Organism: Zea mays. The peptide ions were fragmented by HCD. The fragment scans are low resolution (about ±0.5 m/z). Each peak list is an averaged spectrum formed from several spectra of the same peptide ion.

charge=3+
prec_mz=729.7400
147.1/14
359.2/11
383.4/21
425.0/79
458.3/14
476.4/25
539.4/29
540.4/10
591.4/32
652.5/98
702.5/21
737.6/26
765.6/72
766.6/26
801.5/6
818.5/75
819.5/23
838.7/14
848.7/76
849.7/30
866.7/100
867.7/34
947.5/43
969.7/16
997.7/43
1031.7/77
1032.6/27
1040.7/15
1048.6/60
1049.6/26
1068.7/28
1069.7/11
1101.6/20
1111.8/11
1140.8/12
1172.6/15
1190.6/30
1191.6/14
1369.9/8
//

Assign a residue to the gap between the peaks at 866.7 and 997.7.
Measured gap 131.0 versus residue mass 131.0: a match to methionine (M).

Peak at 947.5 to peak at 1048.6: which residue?
Observed difference: 101.1. Matching residue: threonine (T). Residue mass: 101.0.

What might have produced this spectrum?
1. RLLVGLITMAATEVQDDLTK (99%)

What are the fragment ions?
147.1: y1
476.4: y4
591.4: y5
818.5: y7
947.5: y8
1048.6: y9
1190.6: y11
383.4: b3
539.4: b5
652.5: b6
765.6: b7
866.7: b8
997.7: b9
1068.7: b10
1369.9: b13
458.3: y4-H2O
702.5: y6-NH3
801.5: y7-NH3
1101.6: y10-H2O
1172.6: y11-H2O
848.7: b8-H2O
737.6: a7
838.7: a8
969.7: a9
1040.7: a10
1111.8: a11
540.4: b5 isotope
766.6: b7 isotope
819.5: y7 isotope
849.7: b8-H2O isotope
867.7: b8 isotope
1049.6: y9 isotope
1069.7: b10 isotope
1191.6: y11 isotope